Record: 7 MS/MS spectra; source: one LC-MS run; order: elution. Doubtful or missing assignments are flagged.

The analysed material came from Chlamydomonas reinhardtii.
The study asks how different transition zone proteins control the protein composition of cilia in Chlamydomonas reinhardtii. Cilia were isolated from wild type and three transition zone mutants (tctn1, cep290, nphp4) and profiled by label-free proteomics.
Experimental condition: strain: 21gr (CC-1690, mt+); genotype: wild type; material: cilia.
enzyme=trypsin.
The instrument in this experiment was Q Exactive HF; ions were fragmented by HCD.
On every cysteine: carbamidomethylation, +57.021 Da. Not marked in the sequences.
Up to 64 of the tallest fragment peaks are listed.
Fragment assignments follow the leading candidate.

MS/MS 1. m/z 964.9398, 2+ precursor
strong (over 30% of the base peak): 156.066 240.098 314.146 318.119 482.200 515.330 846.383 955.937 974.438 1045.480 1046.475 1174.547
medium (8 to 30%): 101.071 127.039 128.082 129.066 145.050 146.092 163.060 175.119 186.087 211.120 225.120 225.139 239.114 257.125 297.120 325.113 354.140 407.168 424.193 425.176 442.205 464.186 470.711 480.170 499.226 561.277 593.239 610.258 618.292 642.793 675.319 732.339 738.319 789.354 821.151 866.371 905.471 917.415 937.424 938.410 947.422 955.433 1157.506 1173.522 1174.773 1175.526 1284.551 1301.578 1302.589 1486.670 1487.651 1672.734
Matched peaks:
- 175.119: y1
- 561.277: y7
- 618.292: y8
- 675.319: y9
- 732.339: y10
- 789.354: y11
- 846.383: y12
- 917.415: y13
- 974.438: y14
- 1045.480: y15
- 1173.522: y16
- 1302.589: y17
- 1487.651: y19
- 1672.734: y21
- 257.125: b2
- 314.146: b3
- 442.205: b4
- 499.226: b5
- 955.433: b9
- 1284.551: y17-H2O
- 642.793: y17-H2O(2+)
- 239.114: b2-H2O
- 240.098: b2-NH3
- 297.120: b3-NH3
- 424.193: b4-H2O
- 425.176: b4-NH3
- 482.200: b5-NH3
- 610.258: b6-NH3
- 738.319: b7-H2O
- 866.371: b8-H2O
- 937.424: b9-H2O
- 938.410: b9-NH3
- 101.071: a1
- 955.937: prec-H2O(2+)
- 129.066: AG internal
- 186.087: QG internal
- 1046.475: y15 iso1
Best candidate: QQGQGQQ[+0.9840]QAGAGGGGGGGGGGTR, uncertain, 40% / QQGQGQQQAGAGGGGGGGGGGTR with an M+1 precursor, outside chance, 30% / QQGQGQ[+0.9840]QQAGAGGGGGGGGGGTR, outside chance, 20% / none of these, outside chance, 10%
Source protein: Uncharacterized protein (CHLRE_04g222550v5, A0A2K3DUC2)

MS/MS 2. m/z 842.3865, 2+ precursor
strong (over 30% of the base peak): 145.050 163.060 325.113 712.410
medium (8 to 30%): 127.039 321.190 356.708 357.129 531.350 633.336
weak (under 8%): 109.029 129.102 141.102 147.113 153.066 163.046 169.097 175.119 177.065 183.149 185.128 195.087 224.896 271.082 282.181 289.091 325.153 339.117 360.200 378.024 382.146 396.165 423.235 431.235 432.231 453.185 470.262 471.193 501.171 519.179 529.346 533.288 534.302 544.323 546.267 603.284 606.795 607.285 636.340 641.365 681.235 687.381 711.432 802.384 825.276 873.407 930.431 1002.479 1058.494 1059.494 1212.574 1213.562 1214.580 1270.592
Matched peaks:
- 147.113: y1
- 546.267: y8
- 603.284: y9
- 802.384: y11
- 873.407: y12
- 930.431: y13
- 1058.494: y15
- 1212.574: y17
- 606.795: y17(2+)
- 471.193: b8
- 129.102: y1-H2O
- 396.165: b7-H2O
- 453.185: b8-H2O
- 1059.494: y15 iso1
Best candidate: AGGGGGGGPGGAGAAQGGGGGGGGK with an M+1 precursor, probable, 90%
Modifications: none; Calculated mass: 1681.7517 Da; Source protein: Uncharacterized protein (CHLRE_16g683147v5, A0A2K3CW18); Order not fixed by the main ion series: A1-G8, P9-G10, G11-A12, A15-Q16

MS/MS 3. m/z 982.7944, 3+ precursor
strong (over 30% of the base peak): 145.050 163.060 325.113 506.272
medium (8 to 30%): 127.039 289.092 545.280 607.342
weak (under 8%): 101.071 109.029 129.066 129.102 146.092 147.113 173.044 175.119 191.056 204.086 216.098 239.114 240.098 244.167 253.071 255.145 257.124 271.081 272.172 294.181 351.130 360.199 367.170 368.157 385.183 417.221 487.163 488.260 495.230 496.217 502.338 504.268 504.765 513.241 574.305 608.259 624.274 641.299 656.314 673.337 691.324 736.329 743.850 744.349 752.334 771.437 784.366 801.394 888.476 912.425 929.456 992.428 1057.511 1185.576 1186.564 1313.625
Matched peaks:
- 175.119: y1
- 360.199: y3
- 417.221: y4
- 488.260: y5
- 545.280: y6
- 673.337: y7
- 801.394: y8
- 929.456: y9
- 1057.511: y10
- 1185.576: y11
- 1313.625: y12
- 608.259: b5
- 736.329: b6
- 992.428: b8
- 656.314: y7-NH3
- 784.366: y8-NH3
- 912.425: y9-NH3
- 101.071: imm. Q
Best candidate: YTSQQQQQQQQQQQQQQQQGAGGQR with an M+1 precursor, probable, 90%
Modifications: none; Calculated mass: 2944.3520 Da; Source protein: Uncharacterized protein (CHLRE_02g097227v5, A0A2K3E239); Order not fixed by the main ion series: Y1-Q5, G23-Q24

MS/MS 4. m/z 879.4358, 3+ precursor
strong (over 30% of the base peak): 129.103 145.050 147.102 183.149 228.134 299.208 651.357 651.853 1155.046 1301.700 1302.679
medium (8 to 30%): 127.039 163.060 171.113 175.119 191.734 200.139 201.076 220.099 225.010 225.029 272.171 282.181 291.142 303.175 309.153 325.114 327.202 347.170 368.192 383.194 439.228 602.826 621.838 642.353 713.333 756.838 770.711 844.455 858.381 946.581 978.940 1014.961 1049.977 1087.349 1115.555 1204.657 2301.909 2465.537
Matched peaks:
- 175.119: y1
- 272.171: y2
- 1115.555: y14
- 978.940: y26(2+)
- 1049.977: y28(2+)
- 1155.046: y30(2+)
- 171.113: b2
- 228.134: b3
- 327.202: b4
- 756.838: y20-NH3(2+)
- 200.139: a3
- 299.208: a4
- 282.181: PLA internal
Best candidate: VAGVPLAAGGQGGAGGAGGDGSGAGGGGAGSKPR with an M+1 precursor, uncertain, 60% / none of these, uncertain, 40%

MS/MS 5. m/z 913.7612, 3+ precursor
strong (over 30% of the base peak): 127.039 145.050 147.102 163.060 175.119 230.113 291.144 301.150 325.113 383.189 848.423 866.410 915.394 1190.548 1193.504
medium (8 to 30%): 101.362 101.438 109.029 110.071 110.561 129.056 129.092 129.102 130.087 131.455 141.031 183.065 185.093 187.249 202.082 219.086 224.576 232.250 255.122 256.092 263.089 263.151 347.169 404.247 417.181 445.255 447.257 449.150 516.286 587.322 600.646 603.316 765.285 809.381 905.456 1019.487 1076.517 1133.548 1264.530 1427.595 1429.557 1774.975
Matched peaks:
- 175.119: y1
- 445.255: y4
- 516.286: y5
- 587.322: y6
- 848.423: y9
- 905.456: y10
- 1019.487: y12
- 1076.517: y13
- 1133.548: y14
- 1190.548: y15
- 230.113: b2
- 301.150: b3
- 347.169: GFAA internal
Best candidate: TQALGAEASTSSMGGAGAGGGGGGGGFAAAQAR with an M+1 precursor, probable, 90%
Modifications: none; Calculated mass: 2737.2474 Da; Source protein: EF-hand domain-containing protein (CHLRE_16g693204v5, A0A2K3CSE6); Order not fixed by the main ion series: T1-Q2, L4-A18, G25-F27, A30-A32

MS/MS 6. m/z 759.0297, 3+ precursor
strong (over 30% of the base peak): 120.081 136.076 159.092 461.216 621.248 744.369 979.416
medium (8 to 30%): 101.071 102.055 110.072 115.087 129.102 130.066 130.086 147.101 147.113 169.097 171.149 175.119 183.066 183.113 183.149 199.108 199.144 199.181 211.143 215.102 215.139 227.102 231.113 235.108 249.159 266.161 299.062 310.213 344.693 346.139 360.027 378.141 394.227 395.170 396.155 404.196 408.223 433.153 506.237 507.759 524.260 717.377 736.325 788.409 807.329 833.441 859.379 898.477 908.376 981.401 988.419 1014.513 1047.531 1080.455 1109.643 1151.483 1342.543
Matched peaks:
- 147.113: y1
- 404.196: y3
- 461.216: y4
- 231.113: y4(2+)
- 621.248: y5
- 807.329: y6
- 908.376: y7
- 979.416: y8
- 1080.455: y9
- 1342.543: y11
- 396.155: b3
- 833.441: b7
- 1047.531: b9
- 129.102: y1-H2O
- 130.086: y1-NH3
- 378.141: b3-H2O
- 506.237: b4-H2O
- 408.223: b7-H2O(2+)
- 102.055: a1
- 171.149: VV-CO internal
- 183.149: PI-CO internal
- 199.144: VV internal
- 211.143: PI internal
- 215.102: VD internal
- 266.161: HK internal
- 310.213: PIV internal
- 110.072: imm. H
- 120.081: imm. F
- 159.092: imm. W
Best candidate: EEHKPIVVDFTATWCGPCK with an M+1 precursor, secure, 99%
Modifications: only the fixed ones; Calculated mass: 2273.0609 Da; Source protein: Thioredoxin H-type (TRXH, P80028); Order not fixed by the main ion series: E1-H3, K4-V7, P17-C18

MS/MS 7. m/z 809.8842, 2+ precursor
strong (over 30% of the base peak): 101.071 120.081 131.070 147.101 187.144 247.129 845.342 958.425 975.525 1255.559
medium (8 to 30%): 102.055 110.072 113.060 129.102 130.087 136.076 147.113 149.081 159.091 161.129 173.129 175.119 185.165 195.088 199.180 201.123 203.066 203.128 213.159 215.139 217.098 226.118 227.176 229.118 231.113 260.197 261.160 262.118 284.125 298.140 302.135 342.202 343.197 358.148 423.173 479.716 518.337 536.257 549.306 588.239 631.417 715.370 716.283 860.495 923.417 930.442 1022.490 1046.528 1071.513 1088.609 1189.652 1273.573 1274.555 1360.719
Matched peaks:
- 247.129: y2
- 195.088: b2
- 358.148: b3
- 588.239: b5
- 845.342: b8
- 423.173: b8(2+)
- 958.425: b9
- 479.716: b9(2+)
- 1071.513: b10
- 536.257: b10(2+)
- 1273.573: b12
- 229.118: y2-H2O
- 1255.559: b12-H2O
- 284.125: DSV-H2O internal
- 302.135: DSV internal
- 342.202: LID internal
- 102.055: imm. E
- 110.072: imm. H
- 136.076: imm. Y
Best candidate: GHYTEGAELIDSVLD, secure, 99%
Modifications: none; Calculated mass: 1617.7522 Da; Error: +1.0 ppm; Source protein: Tubulin beta-1/beta-2 chain (TUBB1, P04690); Order not fixed by the main ion series: G1-H2, T4-E5, G6-E8, D11-S12, L14-D15